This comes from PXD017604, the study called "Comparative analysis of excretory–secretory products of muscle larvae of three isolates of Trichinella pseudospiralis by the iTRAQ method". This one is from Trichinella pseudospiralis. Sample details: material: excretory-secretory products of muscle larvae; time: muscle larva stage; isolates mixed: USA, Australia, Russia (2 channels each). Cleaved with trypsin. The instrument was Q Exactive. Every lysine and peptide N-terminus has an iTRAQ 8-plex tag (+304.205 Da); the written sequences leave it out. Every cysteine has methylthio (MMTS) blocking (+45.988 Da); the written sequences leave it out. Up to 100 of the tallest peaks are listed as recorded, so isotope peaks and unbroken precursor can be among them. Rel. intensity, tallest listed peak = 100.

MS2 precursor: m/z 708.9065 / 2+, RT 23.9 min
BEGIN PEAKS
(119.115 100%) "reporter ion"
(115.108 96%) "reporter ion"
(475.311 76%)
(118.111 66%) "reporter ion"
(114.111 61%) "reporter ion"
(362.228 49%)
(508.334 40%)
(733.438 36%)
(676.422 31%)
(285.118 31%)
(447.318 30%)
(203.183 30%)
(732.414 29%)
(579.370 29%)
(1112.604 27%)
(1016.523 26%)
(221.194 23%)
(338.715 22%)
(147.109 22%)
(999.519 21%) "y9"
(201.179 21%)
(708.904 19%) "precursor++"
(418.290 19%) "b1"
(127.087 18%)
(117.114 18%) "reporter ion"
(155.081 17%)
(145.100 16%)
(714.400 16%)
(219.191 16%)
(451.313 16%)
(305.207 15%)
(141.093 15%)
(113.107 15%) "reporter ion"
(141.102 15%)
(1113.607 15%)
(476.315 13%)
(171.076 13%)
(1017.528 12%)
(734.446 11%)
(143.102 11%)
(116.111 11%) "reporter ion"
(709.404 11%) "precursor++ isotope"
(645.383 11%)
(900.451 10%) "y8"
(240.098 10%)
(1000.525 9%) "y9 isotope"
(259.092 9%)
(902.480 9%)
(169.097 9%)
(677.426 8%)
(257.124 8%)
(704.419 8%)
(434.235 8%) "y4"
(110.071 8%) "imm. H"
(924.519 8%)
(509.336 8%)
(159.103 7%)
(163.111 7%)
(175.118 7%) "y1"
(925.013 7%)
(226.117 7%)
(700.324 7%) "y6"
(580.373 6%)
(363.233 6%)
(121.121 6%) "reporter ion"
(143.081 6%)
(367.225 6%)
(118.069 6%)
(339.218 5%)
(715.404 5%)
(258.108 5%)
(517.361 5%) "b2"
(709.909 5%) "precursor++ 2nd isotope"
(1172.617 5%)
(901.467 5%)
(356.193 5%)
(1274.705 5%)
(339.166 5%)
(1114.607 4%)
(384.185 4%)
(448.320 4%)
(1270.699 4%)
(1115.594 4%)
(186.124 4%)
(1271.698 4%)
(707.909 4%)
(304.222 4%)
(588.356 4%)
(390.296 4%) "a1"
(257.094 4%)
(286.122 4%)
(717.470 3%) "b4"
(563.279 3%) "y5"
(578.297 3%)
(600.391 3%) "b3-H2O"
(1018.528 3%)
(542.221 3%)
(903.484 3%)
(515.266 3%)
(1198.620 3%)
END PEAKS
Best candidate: LVTVHEASTR (fairly confident)
Formula: C54[13C]7H105N18[15N]O19 | Protein: Uncharacterized protein (T4D_6606, A0A0V1FU42) | Organism: Trichinella pseudospiralis